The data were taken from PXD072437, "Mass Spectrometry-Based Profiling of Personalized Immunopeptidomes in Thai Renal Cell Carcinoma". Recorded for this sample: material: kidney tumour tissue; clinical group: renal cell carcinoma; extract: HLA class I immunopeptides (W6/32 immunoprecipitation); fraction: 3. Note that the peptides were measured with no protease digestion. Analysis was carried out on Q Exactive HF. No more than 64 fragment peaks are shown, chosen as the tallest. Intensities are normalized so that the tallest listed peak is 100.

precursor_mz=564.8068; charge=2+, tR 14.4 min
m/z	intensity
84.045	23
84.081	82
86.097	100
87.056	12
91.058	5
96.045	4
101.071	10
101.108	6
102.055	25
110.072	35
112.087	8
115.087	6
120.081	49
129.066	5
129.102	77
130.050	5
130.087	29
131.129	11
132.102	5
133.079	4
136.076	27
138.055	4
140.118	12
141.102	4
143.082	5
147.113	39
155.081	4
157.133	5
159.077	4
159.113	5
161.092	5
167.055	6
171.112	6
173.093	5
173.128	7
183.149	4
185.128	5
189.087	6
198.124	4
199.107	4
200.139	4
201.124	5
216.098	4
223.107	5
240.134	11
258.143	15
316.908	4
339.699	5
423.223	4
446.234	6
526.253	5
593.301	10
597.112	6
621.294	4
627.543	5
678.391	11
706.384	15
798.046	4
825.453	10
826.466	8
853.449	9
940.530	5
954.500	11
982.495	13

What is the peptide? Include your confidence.
1. STTRFIFEK [99%]

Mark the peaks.
- 84.045: E-H2O immonium
- 84.081: K-NH3 immonium
- 86.097: L/I immonium
- 101.108: K immonium
- 102.055: E immonium
- 112.087: R-NH3 immonium
- 120.081: F immonium
- 129.102: y1-H2O
- 130.087: y1-NH3
- 147.113: y1
- 161.092: a2
- 189.087: b2
- 258.143: y2-H2O
- 423.223: y3
- 446.234: b4
- 593.301: b5
- 678.391: a6
- 706.384: b6
- 825.453: a7
- 826.466: a7 isotope
- 853.449: b7
- 940.530: y7
- 954.500: a8
- 982.495: b8

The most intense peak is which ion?
That's L/I immonium at m/z 86.097, in other words the immonium ion of leucine or isoleucine.

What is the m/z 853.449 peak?
The annotation at m/z 853.449 is b7, which stands for the first 7 residues (STTRFIF), charge 1+.

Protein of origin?
Ankyrin repeat and LEM domain-containing protein 2 (ANKLE2, Q86XL3), residues 96 to 104.